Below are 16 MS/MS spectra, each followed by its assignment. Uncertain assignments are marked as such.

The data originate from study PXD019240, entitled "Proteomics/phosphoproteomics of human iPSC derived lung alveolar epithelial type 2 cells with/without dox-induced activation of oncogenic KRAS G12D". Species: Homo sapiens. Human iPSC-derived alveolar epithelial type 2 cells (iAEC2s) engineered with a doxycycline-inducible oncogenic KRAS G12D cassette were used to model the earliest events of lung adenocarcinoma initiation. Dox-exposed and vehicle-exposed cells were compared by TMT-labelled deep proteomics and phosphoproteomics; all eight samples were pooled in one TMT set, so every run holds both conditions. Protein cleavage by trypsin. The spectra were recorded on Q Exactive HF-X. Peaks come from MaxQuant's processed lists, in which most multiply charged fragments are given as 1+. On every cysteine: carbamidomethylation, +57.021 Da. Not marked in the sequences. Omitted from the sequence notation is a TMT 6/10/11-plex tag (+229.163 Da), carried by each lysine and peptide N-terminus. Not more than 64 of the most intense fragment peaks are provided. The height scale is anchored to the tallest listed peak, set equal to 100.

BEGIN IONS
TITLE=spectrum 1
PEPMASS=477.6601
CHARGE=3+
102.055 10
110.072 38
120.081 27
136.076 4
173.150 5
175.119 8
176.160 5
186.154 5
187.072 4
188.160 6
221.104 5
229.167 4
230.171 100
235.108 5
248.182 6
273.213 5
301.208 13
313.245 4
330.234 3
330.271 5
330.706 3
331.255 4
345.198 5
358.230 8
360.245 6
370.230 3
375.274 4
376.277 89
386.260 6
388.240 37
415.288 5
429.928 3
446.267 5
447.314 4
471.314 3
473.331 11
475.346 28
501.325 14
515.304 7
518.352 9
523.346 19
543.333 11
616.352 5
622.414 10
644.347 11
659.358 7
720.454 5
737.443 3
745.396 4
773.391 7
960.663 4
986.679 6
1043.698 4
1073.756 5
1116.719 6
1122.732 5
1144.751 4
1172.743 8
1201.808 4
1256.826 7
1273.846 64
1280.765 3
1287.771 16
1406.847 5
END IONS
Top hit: no peptide assigned

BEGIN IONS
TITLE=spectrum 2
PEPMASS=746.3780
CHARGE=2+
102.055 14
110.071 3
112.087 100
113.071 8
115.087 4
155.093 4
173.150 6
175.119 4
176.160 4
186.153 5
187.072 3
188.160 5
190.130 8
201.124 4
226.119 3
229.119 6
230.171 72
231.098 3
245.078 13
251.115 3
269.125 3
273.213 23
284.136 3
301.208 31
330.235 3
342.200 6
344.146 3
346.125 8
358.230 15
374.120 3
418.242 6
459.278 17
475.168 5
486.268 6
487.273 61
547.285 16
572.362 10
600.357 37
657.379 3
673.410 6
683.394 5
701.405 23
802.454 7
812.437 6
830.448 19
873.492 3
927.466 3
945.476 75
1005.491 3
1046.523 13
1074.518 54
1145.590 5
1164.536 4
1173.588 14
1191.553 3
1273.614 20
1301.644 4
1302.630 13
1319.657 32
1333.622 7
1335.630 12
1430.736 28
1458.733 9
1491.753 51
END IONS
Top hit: no peptide assigned

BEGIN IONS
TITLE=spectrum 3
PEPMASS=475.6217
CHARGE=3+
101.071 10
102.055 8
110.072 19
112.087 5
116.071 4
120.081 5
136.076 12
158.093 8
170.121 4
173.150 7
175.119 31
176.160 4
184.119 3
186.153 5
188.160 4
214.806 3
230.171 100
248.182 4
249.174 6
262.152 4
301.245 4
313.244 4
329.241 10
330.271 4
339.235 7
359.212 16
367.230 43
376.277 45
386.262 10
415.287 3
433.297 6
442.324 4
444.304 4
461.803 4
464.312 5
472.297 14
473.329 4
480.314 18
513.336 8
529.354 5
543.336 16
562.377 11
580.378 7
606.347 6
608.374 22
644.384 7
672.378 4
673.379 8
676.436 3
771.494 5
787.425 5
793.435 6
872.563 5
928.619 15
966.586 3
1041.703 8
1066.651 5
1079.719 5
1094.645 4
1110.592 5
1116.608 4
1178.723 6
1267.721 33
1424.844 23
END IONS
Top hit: none found

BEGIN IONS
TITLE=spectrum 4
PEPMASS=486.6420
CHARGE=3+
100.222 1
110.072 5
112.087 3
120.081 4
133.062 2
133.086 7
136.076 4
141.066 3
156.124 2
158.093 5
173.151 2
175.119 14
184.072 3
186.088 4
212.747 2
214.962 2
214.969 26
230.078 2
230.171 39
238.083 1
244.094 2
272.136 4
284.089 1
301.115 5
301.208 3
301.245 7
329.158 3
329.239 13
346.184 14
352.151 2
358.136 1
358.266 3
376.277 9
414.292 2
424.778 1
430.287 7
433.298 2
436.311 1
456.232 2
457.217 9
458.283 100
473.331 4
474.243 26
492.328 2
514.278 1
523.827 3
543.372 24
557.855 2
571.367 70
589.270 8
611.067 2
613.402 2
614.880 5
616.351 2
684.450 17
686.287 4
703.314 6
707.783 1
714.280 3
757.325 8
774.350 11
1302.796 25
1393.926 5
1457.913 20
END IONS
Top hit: not identified

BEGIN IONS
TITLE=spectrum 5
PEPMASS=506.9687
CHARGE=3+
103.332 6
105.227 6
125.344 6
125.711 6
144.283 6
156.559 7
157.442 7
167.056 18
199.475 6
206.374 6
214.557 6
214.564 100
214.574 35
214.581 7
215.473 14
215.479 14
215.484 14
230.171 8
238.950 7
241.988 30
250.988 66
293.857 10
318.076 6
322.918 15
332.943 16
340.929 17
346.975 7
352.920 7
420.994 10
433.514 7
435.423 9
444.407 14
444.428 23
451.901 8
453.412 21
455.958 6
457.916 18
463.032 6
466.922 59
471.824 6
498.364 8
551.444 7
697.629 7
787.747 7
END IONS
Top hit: no peptide assigned

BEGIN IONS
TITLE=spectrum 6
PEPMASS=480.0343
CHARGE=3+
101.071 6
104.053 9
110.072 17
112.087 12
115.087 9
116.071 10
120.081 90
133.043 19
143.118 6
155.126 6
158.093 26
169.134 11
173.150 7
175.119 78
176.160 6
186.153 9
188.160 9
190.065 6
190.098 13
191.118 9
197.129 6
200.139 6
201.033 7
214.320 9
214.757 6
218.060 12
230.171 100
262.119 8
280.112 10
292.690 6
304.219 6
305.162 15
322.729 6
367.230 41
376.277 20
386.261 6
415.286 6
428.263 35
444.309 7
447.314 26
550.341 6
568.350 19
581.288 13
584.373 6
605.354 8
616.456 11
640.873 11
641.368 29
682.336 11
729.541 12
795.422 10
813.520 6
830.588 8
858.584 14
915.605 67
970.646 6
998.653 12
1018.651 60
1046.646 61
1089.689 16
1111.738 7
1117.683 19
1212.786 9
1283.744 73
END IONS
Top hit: no reliable match

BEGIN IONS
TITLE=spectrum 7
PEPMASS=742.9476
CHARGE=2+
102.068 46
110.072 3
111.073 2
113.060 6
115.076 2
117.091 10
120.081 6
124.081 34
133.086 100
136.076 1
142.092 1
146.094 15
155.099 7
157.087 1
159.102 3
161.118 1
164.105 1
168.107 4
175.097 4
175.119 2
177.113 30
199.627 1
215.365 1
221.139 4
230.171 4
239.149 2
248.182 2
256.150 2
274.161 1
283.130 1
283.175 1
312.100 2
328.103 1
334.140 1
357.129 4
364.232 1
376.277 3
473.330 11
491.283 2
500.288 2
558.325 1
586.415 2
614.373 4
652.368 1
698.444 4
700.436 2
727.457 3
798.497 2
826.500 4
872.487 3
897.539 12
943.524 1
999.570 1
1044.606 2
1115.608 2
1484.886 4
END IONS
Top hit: none found

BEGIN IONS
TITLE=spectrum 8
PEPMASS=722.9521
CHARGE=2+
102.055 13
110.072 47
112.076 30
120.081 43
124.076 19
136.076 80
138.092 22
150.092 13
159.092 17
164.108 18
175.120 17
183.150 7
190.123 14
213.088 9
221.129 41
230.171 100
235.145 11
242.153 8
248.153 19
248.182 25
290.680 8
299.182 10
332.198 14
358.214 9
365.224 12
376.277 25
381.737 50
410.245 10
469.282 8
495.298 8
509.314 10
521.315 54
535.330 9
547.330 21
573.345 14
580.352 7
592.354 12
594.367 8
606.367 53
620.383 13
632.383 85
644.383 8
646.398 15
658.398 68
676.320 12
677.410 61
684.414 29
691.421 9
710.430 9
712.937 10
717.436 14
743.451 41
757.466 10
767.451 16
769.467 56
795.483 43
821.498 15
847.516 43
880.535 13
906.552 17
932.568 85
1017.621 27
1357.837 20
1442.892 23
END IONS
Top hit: no peptide assigned

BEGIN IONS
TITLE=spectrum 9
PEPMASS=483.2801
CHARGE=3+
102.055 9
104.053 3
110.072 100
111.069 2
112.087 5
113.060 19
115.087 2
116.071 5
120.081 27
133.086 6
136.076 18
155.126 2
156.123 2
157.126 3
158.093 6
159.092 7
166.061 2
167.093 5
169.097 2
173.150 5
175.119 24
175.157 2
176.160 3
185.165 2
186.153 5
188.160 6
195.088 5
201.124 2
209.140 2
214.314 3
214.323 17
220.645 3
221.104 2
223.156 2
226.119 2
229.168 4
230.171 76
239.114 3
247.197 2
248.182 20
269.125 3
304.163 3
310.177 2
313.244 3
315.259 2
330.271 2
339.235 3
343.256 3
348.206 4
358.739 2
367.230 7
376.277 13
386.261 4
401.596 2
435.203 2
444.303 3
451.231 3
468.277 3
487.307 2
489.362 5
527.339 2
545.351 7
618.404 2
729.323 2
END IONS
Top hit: unassigned

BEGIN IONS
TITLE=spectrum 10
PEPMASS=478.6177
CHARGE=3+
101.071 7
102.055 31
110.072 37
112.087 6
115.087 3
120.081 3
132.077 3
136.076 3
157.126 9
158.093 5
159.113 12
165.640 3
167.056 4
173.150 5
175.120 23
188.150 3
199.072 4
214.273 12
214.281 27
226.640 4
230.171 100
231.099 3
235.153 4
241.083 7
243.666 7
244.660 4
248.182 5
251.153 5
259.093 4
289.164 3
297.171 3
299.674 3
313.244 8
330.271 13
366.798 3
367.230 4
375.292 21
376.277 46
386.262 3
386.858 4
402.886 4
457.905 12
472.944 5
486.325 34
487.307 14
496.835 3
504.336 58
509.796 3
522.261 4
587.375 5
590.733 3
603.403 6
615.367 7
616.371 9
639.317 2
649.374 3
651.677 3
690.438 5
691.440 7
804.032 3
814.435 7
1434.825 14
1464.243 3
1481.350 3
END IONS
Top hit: unidentified

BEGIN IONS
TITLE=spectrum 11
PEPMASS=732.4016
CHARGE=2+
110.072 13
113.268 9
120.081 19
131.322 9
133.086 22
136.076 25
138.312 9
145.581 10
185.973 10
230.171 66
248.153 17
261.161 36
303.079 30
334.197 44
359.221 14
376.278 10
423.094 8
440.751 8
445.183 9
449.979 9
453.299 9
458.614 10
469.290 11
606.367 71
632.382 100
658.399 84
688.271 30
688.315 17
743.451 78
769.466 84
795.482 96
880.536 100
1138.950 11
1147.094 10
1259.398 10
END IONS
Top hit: no reliable match

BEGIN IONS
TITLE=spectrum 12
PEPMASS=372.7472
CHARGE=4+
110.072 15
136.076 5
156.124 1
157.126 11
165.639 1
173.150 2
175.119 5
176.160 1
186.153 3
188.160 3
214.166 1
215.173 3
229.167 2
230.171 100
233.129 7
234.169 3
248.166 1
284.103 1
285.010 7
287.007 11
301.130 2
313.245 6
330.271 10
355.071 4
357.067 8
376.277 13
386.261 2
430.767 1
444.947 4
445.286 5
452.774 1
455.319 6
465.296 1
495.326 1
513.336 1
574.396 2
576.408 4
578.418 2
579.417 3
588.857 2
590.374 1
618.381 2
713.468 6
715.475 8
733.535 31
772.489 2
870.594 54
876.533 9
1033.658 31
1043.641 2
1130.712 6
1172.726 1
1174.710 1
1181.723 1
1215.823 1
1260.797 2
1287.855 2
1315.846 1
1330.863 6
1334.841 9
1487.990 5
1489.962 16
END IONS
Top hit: LGFAHKK (doubtful, 35%)
Peak assignments:
| m/z | ion |
|---|---|
| 110.072 | imm(H) |
| 230.171 | cleaved tag |
| 376.277 | y_1 |
| 618.381 | b_4 |
| 733.535 | y_2 |
| 870.594 | y_3 |

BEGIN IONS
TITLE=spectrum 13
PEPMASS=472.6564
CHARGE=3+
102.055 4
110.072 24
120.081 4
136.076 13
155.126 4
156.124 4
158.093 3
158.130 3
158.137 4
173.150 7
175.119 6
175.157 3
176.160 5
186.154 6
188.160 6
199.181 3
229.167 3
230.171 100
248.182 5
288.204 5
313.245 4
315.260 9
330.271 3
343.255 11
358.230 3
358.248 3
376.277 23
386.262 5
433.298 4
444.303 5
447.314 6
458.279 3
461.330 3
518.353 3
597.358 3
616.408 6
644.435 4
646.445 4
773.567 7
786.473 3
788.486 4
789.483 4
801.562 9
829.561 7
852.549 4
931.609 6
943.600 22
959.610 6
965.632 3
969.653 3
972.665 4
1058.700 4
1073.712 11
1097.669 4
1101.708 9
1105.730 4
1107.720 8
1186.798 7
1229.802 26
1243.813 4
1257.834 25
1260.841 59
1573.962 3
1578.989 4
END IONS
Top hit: ITKPAAK (fairly confident, 90%)
Elemental formula: C57[13C]12H121N12[15N]3O15
Calculated mass: 1414.9480 Da
Error: -0.5 ppm
Peak assignments:
| m/z | ion |
|---|---|
| 230.171 | cleaved tag |
| 315.260 | a_1 |
| 343.255 | b_1 |
| 376.277 | y_1 |
| 444.303 | b_2 |
| 447.314 | y_2 |
| 518.353 | y_3 |
| 773.567 | a_3 |
| 801.562 | b_3 |
| 969.653 | b_5 |
| 972.665 | y_5 |
| 1073.712 | y_6 |

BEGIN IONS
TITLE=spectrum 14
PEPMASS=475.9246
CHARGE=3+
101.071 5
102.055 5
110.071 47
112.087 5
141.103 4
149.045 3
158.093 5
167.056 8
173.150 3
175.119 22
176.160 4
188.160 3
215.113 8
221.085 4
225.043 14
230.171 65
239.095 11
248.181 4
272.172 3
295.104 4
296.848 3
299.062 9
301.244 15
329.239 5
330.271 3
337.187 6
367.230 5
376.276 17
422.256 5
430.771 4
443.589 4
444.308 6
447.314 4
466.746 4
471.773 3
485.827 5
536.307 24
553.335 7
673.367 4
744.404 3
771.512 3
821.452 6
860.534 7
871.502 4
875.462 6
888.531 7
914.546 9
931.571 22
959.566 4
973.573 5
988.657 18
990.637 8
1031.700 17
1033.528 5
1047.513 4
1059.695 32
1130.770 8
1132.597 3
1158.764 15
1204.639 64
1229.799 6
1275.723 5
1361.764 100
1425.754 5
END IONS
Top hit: VM(ox)EECKR (doubtful, 35%)
Peak assignments:
| m/z | ion |
|---|---|
| 102.055 | imm(E) |
| 112.087 | imm(R-NH3) |
| 158.093 | y_1-NH3 |
| 175.119 | y_1 |
| 230.171 | cleaved tag |
| 301.244 | a_1 |
| 329.239 | b_1 |
| 466.746 | y_5-H2O++ |
| 821.452 | y_4 |
| 1033.528 | y_6-CH4SO |
| 1425.754 | precursor |

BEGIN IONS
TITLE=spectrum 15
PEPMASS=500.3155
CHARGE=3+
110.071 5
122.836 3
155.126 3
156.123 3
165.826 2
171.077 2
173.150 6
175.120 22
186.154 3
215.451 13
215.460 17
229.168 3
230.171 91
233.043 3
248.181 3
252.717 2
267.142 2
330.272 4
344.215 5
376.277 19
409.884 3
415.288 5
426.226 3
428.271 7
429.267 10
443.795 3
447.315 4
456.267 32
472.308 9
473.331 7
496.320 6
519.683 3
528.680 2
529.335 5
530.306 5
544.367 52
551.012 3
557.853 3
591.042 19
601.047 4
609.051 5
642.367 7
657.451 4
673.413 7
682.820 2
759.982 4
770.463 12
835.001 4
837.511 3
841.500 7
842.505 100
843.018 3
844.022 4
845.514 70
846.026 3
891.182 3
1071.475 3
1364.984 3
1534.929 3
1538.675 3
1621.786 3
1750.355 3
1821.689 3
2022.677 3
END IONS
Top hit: no peptide assigned

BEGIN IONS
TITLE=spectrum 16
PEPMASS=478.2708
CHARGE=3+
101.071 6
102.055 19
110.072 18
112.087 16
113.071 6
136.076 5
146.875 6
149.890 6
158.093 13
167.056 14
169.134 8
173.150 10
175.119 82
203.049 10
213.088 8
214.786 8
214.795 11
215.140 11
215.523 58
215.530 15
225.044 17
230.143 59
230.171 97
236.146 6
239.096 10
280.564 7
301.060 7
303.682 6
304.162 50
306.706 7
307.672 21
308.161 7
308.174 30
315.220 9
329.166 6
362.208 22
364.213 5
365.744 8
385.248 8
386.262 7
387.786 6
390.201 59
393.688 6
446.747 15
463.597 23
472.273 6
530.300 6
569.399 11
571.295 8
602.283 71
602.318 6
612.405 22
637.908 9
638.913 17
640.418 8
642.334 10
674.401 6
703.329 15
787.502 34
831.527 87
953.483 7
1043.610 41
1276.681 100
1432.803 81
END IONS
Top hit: CPDTTPKR (fairly confident, 85%)
Elemental formula: C55[13C]8H107N15[15N]2O18S
Calculated mass: 1431.7910 Da
Error: -0.3 ppm
Peak assignments:
| m/z | ion |
|---|---|
| 112.087 | imm(R-NH3) |
| 158.093 | y_1-NH3 |
| 175.119 | y_1 |
| 230.171 | cleaved tag |
| 306.706 | y_3-NH3++ |
| 315.220 | y_3++ |
| 362.208 | a_1 |
| 365.744 | y_4++ |
| 390.201 | b_1 |
| 472.273 | precursor-H2O+++ |
| 602.283 | b_3 |
| 612.405 | y_3-NH3 |
| 703.329 | b_4 |
| 831.527 | y_5 |
| 1043.610 | y_7 |
| 1432.803 | precursor |